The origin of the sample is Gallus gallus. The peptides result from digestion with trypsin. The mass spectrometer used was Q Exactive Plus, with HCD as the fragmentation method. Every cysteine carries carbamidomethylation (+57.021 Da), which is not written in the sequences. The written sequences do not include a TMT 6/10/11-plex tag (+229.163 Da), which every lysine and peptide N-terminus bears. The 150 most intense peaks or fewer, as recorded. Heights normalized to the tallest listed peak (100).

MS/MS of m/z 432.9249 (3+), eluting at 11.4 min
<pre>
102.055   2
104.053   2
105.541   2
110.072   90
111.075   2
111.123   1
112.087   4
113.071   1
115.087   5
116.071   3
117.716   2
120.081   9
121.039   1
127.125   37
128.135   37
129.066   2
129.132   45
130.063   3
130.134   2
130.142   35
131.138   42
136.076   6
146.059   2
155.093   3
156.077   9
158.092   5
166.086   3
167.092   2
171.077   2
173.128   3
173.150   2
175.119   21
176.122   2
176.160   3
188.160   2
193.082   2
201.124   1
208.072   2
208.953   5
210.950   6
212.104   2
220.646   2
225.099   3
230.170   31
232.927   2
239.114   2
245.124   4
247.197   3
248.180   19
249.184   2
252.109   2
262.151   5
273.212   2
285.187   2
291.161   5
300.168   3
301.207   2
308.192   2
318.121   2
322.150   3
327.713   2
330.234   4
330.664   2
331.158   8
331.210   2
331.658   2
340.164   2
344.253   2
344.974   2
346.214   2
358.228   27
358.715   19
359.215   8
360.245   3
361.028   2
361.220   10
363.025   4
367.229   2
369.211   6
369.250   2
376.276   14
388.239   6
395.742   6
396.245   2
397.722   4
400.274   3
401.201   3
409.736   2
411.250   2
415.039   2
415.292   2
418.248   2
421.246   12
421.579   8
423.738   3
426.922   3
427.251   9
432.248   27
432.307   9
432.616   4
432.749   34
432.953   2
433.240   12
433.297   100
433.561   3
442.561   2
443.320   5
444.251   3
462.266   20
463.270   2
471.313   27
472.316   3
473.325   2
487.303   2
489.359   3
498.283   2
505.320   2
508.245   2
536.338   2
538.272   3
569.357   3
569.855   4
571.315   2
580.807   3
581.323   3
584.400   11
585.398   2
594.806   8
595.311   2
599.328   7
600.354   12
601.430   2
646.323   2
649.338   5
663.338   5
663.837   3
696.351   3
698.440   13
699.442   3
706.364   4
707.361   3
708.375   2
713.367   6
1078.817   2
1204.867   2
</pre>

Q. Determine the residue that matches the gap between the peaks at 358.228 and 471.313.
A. The gap comes to 113.085. The residue that fits is leucine or isoleucine (L/I), residue mass 113.084.

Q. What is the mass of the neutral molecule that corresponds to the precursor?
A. Evaluating 3 × (m/z − 1.00728) gives 1295.753 Da.

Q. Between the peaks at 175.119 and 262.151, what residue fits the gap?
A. The match is serine (S): gap 87.032, residue mass 87.032.

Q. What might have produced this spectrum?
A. QLINHTVSR [very high]

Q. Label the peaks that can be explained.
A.
  175.12 y1
  262.15 y2
  361.22 y3
  462.27 y4
  599.33 y5
  300.17 y5 2+
  713.37 y6
  358.23 b1
  471.31 b2
  584.40 b3
  698.44 b4
  418.25 b5 2+
  158.09 y1-NH3
  245.12 y2-NH3
  444.25 y4-H2O
  581.32 y5-H2O
  291.16 y5-H2O 2+
  696.35 y6-NH3
  409.74 b5-NH3 2+
  330.23 a1
  443.32 a2
  426.92 precursor-H2O 3+
  427.25 precursor-NH3 3+
  173.13 internal-TV-CO
  201.12 internal-TV
  239.11 internal-HT
  252.11 internal-NH
  110.07 immonium H
  112.09 immonium R-NH3
  230.17 intact tag
  127.13 reporter
  128.14 reporter
  129.13 reporter
  130.13 reporter
  130.14 reporter
  131.14 reporter
  111.08 immonium H isotope
  176.12 y1 isotope
  463.27 y4 isotope
  472.32 b2 isotope
  585.40 b3 isotope
  699.44 b4 isotope

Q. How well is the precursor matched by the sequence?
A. The error is +1.2 ppm, given a calculated m/z of 432.9244.

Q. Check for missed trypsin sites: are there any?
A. There are none.

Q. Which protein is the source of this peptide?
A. Mitochondrial ribonuclease P catalytic subunit (PRORP, A0A8V0XUJ9), residues 107 to 115.